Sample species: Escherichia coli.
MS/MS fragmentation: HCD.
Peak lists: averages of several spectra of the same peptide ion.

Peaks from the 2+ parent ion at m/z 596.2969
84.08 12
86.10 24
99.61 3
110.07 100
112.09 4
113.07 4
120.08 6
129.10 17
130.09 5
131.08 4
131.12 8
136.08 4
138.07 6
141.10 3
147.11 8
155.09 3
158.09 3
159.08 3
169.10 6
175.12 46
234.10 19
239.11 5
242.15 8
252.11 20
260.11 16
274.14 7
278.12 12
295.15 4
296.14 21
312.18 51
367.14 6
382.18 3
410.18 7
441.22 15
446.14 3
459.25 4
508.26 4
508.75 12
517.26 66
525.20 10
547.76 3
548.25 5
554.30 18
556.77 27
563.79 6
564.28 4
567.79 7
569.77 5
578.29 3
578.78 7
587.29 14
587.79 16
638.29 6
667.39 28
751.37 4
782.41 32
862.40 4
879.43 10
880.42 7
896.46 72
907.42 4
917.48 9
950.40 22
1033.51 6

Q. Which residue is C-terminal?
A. Arginine (R).

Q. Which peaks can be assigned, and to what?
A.
110.07,H immonium
896.46,y7
517.26,y8²⁺
312.18,y2
175.12,y1
782.41,y6
667.39,y5
86.10,L/I immonium
296.14,b3
252.11,int. HN
554.30,y4
587.79,precursor-NH3²⁺
441.22,y3
587.29,precursor-H2O²⁺
508.75,y8-NH3²⁺
278.12,b3-H2O
879.43,y7-NH3
525.20,b5
567.79,y9²⁺
880.42,b8
410.18,b4
367.14,int. HND
638.29,b6
1033.51,y8
239.11,int. TH
131.08,a2
508.26,y8-H2O²⁺
112.09,R-NH3 immonium
862.40,b8-H2O
295.15,y2-NH3
751.37,b7
159.08,b2
158.09,y1-NH3
382.18,a4

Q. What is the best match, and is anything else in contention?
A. GTHNDLLEHR
Reliability: confident

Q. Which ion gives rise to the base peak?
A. What appears at m/z 110.07 is H immonium, namely the immonium ion of histidine.

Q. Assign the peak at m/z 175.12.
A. That's y1 at m/z 175.12, in other words the last residue (R), charge 1+.

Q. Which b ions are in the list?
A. b2, b3, b4, b5, b6, b7 and b8.

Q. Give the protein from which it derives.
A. ATP-dependent lipid A-core flippase (msbA, P60752), residues 560 to 569.